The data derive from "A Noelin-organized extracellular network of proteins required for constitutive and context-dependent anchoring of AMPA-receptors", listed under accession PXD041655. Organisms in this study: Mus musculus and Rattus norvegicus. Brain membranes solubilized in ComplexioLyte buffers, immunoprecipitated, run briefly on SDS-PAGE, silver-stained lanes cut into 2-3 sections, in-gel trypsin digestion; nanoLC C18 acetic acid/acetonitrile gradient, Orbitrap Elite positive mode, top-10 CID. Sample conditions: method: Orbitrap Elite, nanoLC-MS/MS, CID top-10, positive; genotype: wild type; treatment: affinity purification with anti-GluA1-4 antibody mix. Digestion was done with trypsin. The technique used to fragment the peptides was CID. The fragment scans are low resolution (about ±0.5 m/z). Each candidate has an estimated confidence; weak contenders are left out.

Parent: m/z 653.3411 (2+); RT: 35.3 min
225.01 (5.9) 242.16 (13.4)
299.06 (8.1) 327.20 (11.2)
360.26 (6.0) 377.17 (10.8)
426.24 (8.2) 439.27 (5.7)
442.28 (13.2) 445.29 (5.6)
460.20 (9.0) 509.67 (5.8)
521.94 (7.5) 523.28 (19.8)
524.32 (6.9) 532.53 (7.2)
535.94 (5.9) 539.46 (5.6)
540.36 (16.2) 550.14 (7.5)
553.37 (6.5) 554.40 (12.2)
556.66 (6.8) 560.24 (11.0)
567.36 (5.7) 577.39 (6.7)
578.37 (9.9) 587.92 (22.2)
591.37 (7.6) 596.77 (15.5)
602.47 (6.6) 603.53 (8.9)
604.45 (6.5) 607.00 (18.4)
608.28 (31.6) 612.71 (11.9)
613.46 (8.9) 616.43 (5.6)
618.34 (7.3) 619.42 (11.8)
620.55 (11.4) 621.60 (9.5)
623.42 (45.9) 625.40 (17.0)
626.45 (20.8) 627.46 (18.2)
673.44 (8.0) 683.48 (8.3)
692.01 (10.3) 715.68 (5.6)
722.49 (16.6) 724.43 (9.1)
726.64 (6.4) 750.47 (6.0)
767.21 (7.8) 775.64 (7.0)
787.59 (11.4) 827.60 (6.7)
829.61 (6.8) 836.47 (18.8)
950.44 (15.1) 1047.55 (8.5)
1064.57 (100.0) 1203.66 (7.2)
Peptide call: LQNNNVYT[+27.9949]IAK
ID confidence: 0.85
Formula: C57H92N16O19
Precursor mass error: -3.7 ppm
Cleavages seen: 7 of 10
Precursor neutral mass: 1304.668 Da
Explained peaks:
225.01: b2-NH3
242.16: b2
442.28: a4 or y4-H2O
460.20: y4
567.36: b5-NH3
596.77: y10++
623.42: y5
683.48: b6
722.49: y6
836.47: y7
950.44: y8
1047.55: y9-NH3
1064.57: y9